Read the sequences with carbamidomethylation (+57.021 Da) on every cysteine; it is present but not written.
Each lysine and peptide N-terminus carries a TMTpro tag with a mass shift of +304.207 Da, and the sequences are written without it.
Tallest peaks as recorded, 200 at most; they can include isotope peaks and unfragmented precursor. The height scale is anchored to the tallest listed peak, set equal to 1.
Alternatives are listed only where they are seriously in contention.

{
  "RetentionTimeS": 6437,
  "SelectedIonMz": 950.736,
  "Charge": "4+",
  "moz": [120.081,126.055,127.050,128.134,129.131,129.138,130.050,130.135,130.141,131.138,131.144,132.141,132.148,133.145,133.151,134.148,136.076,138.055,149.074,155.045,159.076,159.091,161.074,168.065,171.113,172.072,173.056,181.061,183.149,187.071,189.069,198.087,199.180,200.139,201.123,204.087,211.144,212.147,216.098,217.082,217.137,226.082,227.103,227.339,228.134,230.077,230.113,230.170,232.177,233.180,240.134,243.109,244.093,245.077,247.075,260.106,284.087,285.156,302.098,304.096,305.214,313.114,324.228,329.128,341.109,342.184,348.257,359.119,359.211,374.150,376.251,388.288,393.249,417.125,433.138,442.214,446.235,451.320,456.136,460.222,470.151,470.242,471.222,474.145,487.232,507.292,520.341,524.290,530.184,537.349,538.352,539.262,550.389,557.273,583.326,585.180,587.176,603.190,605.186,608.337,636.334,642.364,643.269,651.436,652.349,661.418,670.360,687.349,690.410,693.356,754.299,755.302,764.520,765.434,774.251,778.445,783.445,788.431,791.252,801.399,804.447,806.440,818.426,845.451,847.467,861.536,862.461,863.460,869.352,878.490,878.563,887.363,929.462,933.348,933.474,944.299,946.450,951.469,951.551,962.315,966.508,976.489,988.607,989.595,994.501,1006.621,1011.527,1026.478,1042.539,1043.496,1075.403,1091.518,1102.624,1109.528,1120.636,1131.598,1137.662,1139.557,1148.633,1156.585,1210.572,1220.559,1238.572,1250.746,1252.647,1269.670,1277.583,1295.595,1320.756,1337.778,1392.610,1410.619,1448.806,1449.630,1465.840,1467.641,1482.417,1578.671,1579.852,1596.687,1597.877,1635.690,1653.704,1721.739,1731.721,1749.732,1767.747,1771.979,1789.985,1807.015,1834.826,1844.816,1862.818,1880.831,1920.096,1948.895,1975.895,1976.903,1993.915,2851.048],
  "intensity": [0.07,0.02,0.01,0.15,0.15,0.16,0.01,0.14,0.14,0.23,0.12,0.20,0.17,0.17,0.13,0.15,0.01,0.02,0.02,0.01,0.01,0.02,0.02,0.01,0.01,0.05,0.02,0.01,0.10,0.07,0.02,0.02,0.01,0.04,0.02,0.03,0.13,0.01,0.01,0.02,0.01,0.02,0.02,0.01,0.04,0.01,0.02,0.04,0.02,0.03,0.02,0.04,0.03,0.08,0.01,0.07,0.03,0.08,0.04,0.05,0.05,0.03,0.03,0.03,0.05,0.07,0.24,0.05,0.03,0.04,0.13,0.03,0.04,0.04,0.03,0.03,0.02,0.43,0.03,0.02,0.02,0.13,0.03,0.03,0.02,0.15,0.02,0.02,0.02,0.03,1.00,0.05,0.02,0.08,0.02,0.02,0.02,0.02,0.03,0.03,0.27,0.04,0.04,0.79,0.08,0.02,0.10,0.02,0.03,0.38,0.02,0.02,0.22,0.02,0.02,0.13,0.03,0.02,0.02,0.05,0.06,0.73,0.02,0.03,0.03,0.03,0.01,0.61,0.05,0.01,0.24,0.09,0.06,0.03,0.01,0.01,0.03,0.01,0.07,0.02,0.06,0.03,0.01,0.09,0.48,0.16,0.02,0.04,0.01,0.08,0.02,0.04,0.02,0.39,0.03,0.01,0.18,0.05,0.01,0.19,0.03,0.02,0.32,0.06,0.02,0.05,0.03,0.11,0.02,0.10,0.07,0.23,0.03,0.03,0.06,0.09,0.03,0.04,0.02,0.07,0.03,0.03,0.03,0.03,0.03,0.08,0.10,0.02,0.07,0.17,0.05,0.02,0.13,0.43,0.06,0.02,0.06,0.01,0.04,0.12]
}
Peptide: AMEGLGMDEGDGEGNILPIMQSLMQNLLSK
Certainty: very strong
Mods: only the fixed ones
Molecular formula: C149[13C]14H273N37[15N]4O53S4
Calculated monoisotopic mass: 3798.9161 Da
Bonds covered: 27 of 29
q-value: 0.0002
Measured neutral mass: 3798.915 Da
Marked peaks: reporter ion 128.134, reporter ion 129.131, reporter ion 129.138, reporter ion 130.135, reporter ion 130.141, reporter ion 131.138, reporter ion 131.144, reporter ion 132.141, reporter ion 132.148, reporter ion 133.145, reporter ion 133.151, reporter ion 134.148, EG-CO internal 159.076, GM-CO internal 161.074, GL internal 171.113, GN internal 172.072, GD internal 173.056, LP-CO internal 183.149, EG internal 187.071, GM internal 189.069, QS-H2O internal 198.087, NI-CO internal 200.139, SL internal 201.123, LP internal 211.144, LP internal 13C 212.147, QS internal 216.098, DE-CO internal 217.082, GEG-H2O internal 226.082, NI internal 228.134, GDG internal 230.077, QN internal 243.109, GEG internal 244.093, DE internal 245.077, MD internal 247.075, MQ internal 260.106, DEG-H2O internal 284.087, GNI internal 285.156, DEG internal 302.098, GMD internal 304.096, whole tag 305.214, ILP internal 324.228, PIM internal 342.184, a1+ 348.257, EGDG internal 359.119, MQN internal 374.150, b1+ 376.251, DEGD internal 417.125, GMDE internal 433.138, y1+ 451.320, IMQS internal 460.222, PIMQ internal 470.242, LMQN internal 487.232, b2+ 507.292, y2-H2O+ 520.341, y2+ 538.352, PIMQS internal 557.273, a3+ 608.337, b3+ 636.334, y3+ 651.436, PIMQSL internal 670.360, b4+ 693.356, y4+ 764.520, a5+ 778.445, b5-H2O+ 788.431, b5+ 806.440, b6-H2O+ 845.451, y5-NH3+ 861.536, b6+ 863.460, y5+ 878.563, a7+ 966.508, b7-H2O+ 976.489, y6-H2O+ 988.607, y6-NH3+ 989.595, b7+ 994.501, y6+ 1006.621, b8-H2O+ 1091.518, y17++ 1102.624, b8+ 1109.528, y7-NH3+ 1120.636, y7+ 1137.662, a9+ 1210.572, b9-H2O+ 1220.559, b9+ 1238.572, y8+ 1250.746, b10-H2O+ 1277.583, b10+ 1295.595, y9-NH3+ 1320.756, y9+ 1337.778, b11-H2O+ 1392.610, b11+ 1410.619, y10-NH3+ 1448.806, b12-H2O+ 1449.630, y10+ 1465.840, b12+ 1467.641, b13-H2O+ 1578.671, y11-NH3+ 1579.852, b13+ 1596.687, b14-H2O+ 1635.690, b14+ 1653.704, b15-H2O+ 1749.732, b15+ 1767.747, y13-NH3+ 1789.985, y13+ 1807.015, b16-H2O+ 1862.818, b16+ 1880.831, y14+ 1920.096, b17-H2O+ 1975.895, b17-H2O+ 13C 1976.903, b17+ 1993.915

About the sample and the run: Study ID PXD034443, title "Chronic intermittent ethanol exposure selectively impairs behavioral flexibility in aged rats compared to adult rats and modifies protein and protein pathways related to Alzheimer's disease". Species of origin: Rattus norvegicus. Conditions of this sample: material: hippocampus; time: aged (70 weeks old at start); tmt mix: ethanol gavage and water gavage rats; fraction: 16. The protease here was trypsin. Tandem mass spectra were obtained on Q Exactive HF.